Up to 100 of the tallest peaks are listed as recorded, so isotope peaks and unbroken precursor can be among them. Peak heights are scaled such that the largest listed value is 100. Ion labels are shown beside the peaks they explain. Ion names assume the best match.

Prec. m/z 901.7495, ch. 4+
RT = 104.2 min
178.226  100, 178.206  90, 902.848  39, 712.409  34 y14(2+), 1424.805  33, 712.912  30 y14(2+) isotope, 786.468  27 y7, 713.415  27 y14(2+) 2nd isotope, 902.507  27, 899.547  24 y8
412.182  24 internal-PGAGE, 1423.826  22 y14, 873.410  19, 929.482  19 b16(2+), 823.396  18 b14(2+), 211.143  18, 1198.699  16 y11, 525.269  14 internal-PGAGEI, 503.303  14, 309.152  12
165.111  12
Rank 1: TM[Oxidation]VSQQEK[GG]GIEGVQVIPLIPGAGEIIIADNIIK (tentative)

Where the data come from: Sampled organism(s): Homo sapiens. Sample conditions: strain: HEK293T; material: cells; genotype: mysterin wild type overexpression; extract: K-ε-GG ubiquitin remnant peptide enrichment. Proteolysis was carried out with trypsin. Instrument and fragmentation method: Orbitrap Fusion Lumos, HCD.